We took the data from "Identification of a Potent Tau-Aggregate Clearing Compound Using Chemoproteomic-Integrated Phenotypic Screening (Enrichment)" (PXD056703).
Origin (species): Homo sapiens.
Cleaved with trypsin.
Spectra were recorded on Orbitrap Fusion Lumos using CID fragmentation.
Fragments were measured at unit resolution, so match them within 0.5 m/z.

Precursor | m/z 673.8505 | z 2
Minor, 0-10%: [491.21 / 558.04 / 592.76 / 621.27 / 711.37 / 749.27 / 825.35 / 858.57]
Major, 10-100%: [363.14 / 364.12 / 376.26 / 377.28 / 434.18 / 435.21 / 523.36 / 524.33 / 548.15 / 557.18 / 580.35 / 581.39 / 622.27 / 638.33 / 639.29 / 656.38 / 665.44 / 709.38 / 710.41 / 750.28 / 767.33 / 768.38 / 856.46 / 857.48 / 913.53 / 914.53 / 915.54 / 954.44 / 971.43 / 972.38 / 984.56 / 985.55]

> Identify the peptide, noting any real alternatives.
YAQAGFEGFK[TMT6plex]
Estimated confidence: 0.99

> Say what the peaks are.
  376.26 y(1)
  523.36 y(2)
  580.35 y(3)
  709.38 y(4)
  856.46 y(5)
  913.53 y(6)
  984.56 y(7)
  363.14 b(3)
  434.18 b(4)
  491.21 b(5)
  638.33 b(6)
  767.33 b(7)
  971.43 b(9)
  621.27 b(6)-NH3
  749.27 b(7)-H2O
  750.28 b(7)-NH3
  954.44 b(9)-NH3

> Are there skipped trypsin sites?
It has none.